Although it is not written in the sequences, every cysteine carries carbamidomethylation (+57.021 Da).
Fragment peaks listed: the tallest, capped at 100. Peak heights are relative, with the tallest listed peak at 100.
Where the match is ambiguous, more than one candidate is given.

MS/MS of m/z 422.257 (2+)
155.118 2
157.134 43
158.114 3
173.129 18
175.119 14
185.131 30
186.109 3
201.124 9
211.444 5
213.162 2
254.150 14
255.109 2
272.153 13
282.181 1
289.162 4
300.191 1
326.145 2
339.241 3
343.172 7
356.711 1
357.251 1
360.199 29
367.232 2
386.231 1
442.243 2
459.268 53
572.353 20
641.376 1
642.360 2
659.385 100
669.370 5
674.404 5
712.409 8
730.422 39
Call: LASLVANR
How sure: secure, 99%
Modified residues: none
Elemental formula: C36H66N12O11
Theoretical neutral mass: 842.4974 Da
Backbone bonds with an ion: 7 of 7
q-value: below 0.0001
Peak labels: 157.134 -> a2; 173.129 -> int SL-CO; 175.119 -> y1; 185.131 -> b2; 201.124 -> int SL; 213.162 -> int LV; 254.150 -> b3-H2O; 282.181 -> int SLV-H2O; 289.162 -> y2; 300.191 -> int SLV; 343.172 -> y3-NH3; 356.711 -> y7-H2O^2; 360.199 -> y3; 367.232 -> b4-H2O; 442.243 -> y4-NH3; 459.268 -> y4; 572.353 -> y5; 641.376 -> y6-H2O; 642.360 -> y6-NH3; 659.385 -> y6; 712.409 -> y7-H2O; 730.422 -> y7

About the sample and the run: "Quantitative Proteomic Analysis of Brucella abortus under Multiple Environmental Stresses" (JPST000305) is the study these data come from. Sample from Brucella abortus. Sample details: strain: 104-M; material: cells. Digestion of the proteins employed trypsin. Recorded on Q Exactive.